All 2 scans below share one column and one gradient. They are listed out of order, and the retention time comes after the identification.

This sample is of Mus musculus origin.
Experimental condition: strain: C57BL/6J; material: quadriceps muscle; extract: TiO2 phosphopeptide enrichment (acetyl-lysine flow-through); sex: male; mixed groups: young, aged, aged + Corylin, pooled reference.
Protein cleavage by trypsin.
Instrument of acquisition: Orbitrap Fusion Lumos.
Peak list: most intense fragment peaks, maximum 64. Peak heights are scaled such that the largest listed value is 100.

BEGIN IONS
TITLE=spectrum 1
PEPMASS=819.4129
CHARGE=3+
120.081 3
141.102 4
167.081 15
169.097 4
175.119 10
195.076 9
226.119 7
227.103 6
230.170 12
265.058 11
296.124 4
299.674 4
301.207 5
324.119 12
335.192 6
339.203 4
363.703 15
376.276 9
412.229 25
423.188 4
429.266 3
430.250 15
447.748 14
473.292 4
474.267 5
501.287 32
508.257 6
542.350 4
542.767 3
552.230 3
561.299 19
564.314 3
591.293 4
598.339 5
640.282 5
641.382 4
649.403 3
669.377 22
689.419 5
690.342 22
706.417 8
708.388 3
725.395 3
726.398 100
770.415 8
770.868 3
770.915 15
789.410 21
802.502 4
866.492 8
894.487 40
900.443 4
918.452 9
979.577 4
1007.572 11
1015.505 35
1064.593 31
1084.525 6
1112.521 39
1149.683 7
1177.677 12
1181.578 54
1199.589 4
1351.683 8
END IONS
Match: (+229.16)-AEAPAGPALGLPS(+79.97)PEVESGLER 0.99
Fragment annotation:
mz,ion
141.102,int(AP-CO)
169.097,int(AP)
175.119,y1
226.119,int(PAG)
227.103,int(PE)
230.170,intact tag
265.058,int(PS(+79.97))
301.207,b1
339.203,int(GPAL)
430.250,b2
473.292,a3
474.267,y4
501.287,b3
508.257,y9²⁺
542.767,y10-H3PO4²⁺
561.299,y5
591.293,y11-H3PO4²⁺
598.339,b4
640.282,y11²⁺
641.382,a5
669.377,b5
690.342,y6
708.388,b6-H2O
726.398,b6
789.410,y7
866.492,a8
894.487,b8
900.443,y8-H2O
918.452,y8
979.577,a9
1007.572,b9
1015.505,y9
1064.593,b10
1084.525,y10-H3PO4
1149.683,a11
1177.677,b11
1181.578,y11-H3PO4
1351.683,y13-H3PO4
Elution time: 61.7 minutes

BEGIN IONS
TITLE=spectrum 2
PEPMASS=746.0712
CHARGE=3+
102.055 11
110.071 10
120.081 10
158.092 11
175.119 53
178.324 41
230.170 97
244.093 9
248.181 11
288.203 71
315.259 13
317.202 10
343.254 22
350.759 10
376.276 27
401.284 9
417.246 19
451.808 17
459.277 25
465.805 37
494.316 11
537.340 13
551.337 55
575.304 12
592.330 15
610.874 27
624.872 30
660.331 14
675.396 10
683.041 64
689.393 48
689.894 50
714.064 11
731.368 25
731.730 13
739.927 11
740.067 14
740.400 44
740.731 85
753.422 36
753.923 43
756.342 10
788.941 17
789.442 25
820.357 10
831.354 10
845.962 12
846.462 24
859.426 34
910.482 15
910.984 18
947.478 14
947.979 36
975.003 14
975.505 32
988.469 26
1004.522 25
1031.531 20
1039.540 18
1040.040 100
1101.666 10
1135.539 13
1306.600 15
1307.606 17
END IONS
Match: (+229.16)-IK(+229.16)TEGNFEQANEELR 0.99
Fragment annotation:
mz,ion
102.055,imm(E)
120.081,imm(F)
158.092,y1-NH3
175.119,y1
230.170,intact tag
244.093,int(NE)
288.203,y2
315.259,a1
343.254,b1
350.759,b2²⁺
401.284,b3²⁺
417.246,y3
465.805,b4²⁺
494.316,b5²⁺
551.337,b6²⁺
624.872,b7²⁺
660.331,y5
689.393,b8²⁺
689.894,b8²⁺ isotope
731.368,y6
740.067,precursor-H2O³⁺
740.400,precursor-NH3³⁺
740.731,precursor-NH3³⁺ isotope
753.422,b9²⁺
753.923,b9²⁺ isotope
788.941,b10²⁺
789.442,b10²⁺ isotope
845.962,b11²⁺
846.462,b11²⁺ isotope
859.426,y7
910.482,b12²⁺
910.984,b12²⁺ isotope
947.478,y14²⁺
975.003,b13²⁺
975.505,b13²⁺ isotope
988.469,y8
1101.666,b6
1135.539,y9
1306.600,y11
1307.606,y11 isotope
Elution time: 45.6 minutes